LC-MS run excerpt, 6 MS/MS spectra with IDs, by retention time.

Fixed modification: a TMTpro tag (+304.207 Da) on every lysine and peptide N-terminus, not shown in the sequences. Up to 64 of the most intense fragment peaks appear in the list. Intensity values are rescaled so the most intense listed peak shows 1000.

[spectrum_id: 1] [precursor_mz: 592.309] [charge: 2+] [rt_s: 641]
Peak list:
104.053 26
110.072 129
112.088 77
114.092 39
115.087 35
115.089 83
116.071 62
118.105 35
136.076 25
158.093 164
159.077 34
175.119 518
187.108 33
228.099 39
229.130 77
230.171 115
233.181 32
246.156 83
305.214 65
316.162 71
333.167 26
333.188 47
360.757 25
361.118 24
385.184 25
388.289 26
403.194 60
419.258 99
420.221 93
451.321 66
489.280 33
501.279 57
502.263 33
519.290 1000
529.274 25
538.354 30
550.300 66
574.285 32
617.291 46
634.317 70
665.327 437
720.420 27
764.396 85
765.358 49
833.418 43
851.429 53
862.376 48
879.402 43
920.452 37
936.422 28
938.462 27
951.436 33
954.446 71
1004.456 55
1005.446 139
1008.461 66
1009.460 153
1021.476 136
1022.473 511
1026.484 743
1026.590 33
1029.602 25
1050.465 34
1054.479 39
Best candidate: NMDVSSAR
Confidence: confident
Modified residues: only the fixed ones
Intensity explained: 53%
Organism: Mus musculus
Observed mass: 1182.603 Da
Peak annotations:
  175.119 y1+
  246.156 y2+
  333.188 y3+
  420.221 y4+
  519.290 y5+
  634.317 y6+
  765.358 y7+
  419.258 b1+
  550.300 b2+
  665.327 b3+
  764.396 b4+
  851.429 b5+
  938.462 b6+
  158.093 y1-NH3+
  229.130 y2-NH3+
  316.162 y3-NH3+
  403.194 y4-NH3+
  501.279 y5-H2O+
  502.263 y5-NH3+
  617.291 y6-NH3+
  833.418 b5-H2O+
  920.452 b6-H2O+
  159.077 int. SA
  187.108 int. VS
  104.053 imm(M)
  112.088 imm(R-NH3)
  305.214 whole tag

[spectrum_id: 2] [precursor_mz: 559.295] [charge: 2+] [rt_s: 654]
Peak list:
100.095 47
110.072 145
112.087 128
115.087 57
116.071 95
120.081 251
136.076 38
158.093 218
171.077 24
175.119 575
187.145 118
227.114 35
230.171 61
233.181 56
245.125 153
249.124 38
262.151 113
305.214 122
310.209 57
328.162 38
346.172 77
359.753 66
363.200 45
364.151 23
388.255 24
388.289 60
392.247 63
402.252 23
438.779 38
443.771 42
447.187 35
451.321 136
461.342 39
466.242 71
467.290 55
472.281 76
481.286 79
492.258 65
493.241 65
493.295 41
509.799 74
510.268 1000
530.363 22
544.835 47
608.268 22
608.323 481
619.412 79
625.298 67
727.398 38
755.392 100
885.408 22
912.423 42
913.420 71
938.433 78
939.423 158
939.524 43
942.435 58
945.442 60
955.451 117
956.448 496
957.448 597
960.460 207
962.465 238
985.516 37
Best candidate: STDFTSR
Confidence: confident
Modified residues: only the fixed ones
Intensity explained: 48%
Organism: Mus musculus
Observed mass: 1116.575 Da
Peak annotations:
  175.119 y1+
  262.151 y2+
  363.200 y3+
  510.268 y4+
  625.298 y5+
  392.247 b1+
  493.295 b2+
  608.323 b3+
  755.392 b4+
  158.093 y1-NH3+
  245.125 y2-NH3+
  346.172 y3-NH3+
  492.258 y4-H2O+
  493.241 y4-NH3+
  608.268 y5-NH3+
  727.398 a4+
  249.124 int. FT
  364.151 int. TDF
  112.087 imm(R-NH3)
  120.081 imm(F)
  305.214 whole tag

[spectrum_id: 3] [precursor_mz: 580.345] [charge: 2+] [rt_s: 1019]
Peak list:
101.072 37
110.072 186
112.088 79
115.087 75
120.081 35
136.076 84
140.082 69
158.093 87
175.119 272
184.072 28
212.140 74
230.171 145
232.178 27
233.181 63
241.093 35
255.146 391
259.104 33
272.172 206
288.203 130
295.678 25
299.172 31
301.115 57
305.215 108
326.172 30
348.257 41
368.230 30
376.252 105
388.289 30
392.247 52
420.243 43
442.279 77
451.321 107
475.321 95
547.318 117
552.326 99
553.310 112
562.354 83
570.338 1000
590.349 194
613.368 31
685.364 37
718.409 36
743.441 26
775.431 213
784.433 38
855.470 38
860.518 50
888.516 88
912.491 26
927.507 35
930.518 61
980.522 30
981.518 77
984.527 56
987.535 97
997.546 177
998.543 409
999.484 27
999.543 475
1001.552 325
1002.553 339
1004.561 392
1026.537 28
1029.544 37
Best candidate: AVDQGLPR
Confidence: confident
Modified residues: only the fixed ones
Intensity explained: 45%
Organism: Mus musculus
Observed mass: 1158.675 Da
Peak annotations:
  175.119 y1+
  272.172 y2+
  442.279 y4+
  570.338 y5+
  685.364 y6+
  784.433 y7+
  376.252 b1+
  475.321 b2+
  590.349 b3+
  718.409 b4+
  775.431 b5+
  888.516 b6+
  158.093 y1-NH3+
  255.146 y2-NH3+
  368.230 y3-NH3+
  553.310 y5-NH3+
  348.257 a1+
  562.354 a3+
  860.518 a6+
  299.172 int. QGL
  301.115 int. DQG
  101.072 imm(Q)
  112.088 imm(R-NH3)
  305.215 whole tag

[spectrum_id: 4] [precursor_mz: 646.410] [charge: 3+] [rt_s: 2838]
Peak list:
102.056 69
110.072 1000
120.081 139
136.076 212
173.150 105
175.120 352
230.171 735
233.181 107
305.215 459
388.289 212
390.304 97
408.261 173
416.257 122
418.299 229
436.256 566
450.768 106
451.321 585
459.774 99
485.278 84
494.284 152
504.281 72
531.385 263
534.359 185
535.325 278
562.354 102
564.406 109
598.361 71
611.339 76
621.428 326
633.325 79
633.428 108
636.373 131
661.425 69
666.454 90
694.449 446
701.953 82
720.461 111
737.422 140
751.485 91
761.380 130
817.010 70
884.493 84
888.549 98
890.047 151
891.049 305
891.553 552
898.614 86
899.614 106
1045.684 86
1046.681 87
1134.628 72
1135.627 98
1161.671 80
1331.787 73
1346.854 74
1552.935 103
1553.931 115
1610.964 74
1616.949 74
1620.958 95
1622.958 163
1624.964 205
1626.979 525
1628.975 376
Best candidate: MVTTFKGIK
Confidence: confident
Modified residues: only the fixed ones
Intensity explained: 26%
Organism: Mus musculus
Observed mass: 1936.208 Da
Peak annotations:
  451.321 y1+
  564.406 y2+
  621.428 y3+
  701.953 y7++
  751.485 y8++
  436.256 b1+
  535.325 b2+
  636.373 b3+
  737.422 b4+
  884.493 b5+
  408.261 a1+
  120.081 imm(F)
  305.215 whole tag

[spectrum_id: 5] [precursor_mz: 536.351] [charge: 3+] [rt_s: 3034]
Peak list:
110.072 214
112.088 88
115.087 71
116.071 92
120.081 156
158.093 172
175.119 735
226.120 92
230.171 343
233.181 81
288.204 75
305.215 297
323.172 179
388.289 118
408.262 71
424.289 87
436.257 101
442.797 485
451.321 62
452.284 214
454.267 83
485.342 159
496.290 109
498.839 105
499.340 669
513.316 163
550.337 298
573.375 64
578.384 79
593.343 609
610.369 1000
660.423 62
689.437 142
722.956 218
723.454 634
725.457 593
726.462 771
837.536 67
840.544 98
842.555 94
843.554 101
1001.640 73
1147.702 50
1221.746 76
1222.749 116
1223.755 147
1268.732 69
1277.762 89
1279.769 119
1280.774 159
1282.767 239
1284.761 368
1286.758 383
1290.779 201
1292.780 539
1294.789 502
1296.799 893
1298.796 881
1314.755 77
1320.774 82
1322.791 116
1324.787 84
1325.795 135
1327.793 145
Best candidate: FKLPPQLR
Confidence: confident
Modified residues: only the fixed ones
Intensity explained: 38%
Organism: Mus musculus
Observed mass: 1606.031 Da
Peak annotations:
  175.119 y1+
  288.204 y2+
  513.316 y4+
  610.369 y5+
  723.454 y6+
  578.384 y7++
  452.284 b1+
  442.797 b2++
  499.340 b3++
  660.423 b6++
  158.093 y1-NH3+
  496.290 y4-NH3+
  593.343 y5-NH3+
  424.289 a1+
  323.172 int. PPQ
  436.257 int. LPPQ
  112.088 imm(R-NH3)
  120.081 imm(F)
  305.215 whole tag

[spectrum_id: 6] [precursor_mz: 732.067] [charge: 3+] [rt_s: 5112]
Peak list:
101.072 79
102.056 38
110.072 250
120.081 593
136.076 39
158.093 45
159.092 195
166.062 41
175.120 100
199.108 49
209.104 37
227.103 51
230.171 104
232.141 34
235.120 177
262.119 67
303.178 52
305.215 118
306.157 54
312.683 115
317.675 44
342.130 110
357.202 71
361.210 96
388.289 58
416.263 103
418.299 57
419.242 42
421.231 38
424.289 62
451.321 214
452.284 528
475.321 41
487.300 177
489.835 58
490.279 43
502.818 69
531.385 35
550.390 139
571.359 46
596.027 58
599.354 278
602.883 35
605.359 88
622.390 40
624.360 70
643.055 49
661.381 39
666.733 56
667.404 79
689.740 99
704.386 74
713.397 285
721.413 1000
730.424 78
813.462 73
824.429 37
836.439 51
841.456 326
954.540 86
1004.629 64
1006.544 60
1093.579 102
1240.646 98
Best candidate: FFNQLFSGLDPHALAGR
Confidence: confident
Modified residues: only the fixed ones
Intensity explained: 72%
Organism: Mus musculus
Observed mass: 2193.179 Da
Peak annotations:
  175.120 y1+
  232.141 y2+
  303.178 y3+
  416.263 y4+
  487.300 y5+
  624.360 y6+
  312.683 y6++
  721.413 y7+
  361.210 y7++
  836.439 y8+
  1006.544 y10+
  1093.579 y11+
  1240.646 y12+
  452.284 b1+
  599.354 b2+
  713.397 b3+
  841.456 b4+
  954.540 b5+
  158.093 y1-NH3+
  704.386 y7-NH3+
  824.429 b4-NH3+
  424.289 a1+
  571.359 a2+
  813.462 a4+
  209.104 int. HA
  235.120 int. PH
  262.119 int. FN
  306.157 int. PHA
  419.242 int. PHAL
  490.279 int. PHALA
  101.072 imm(Q)
  110.072 imm(H)
  120.081 imm(F)
  305.215 whole tag

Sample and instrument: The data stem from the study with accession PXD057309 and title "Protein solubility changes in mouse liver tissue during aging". The origin of the sample is Mus musculus. Digestion was done with trypsin. Instrument and fragmentation method: Orbitrap Exploris 480, HCD.